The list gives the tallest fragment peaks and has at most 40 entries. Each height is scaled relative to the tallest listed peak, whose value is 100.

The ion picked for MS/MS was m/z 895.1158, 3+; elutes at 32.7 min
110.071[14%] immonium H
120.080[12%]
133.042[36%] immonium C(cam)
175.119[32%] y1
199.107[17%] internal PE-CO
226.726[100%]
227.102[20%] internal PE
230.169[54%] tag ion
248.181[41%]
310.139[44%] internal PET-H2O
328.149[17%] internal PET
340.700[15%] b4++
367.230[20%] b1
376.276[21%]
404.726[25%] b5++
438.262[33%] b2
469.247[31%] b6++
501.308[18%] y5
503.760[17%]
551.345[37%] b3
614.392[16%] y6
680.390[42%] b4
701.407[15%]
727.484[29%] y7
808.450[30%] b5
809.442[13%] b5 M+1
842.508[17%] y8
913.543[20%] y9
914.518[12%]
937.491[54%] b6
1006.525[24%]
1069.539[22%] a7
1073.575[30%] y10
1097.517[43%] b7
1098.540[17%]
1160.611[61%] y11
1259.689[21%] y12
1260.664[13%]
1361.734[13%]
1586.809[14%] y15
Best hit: [+229.1629]-HALEQEC[+57.0215]PETVSC[+57.0215]ADILALAAR, confident, 99%
Calculated monoisotopic mass: 2682.3308 Da | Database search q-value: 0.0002 | Neutral mass: 2682.326 Da | Order not fixed by the main ion series: P8-T10, A18-A21

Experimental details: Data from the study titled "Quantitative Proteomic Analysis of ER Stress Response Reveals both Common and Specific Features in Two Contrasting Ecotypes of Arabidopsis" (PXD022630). The sample comes from Arabidopsis thaliana. The study compares the proteome response to endoplasmic reticulum stress, induced by tunicamycin, in seedlings of two Arabidopsis ecotypes (Col and Ler) differing in stress sensitivity, with a bzip28 bzip60 double mutant in the Col background as a further control. Untreated and treated seedlings were analysed in three biological replicates using TMT isobaric labelling, so each run holds a mix of conditions. Recorded for this sample: material: whole seedlings. The protease used was trypsin. Instrument: Q Exactive (fragmentation by HCD).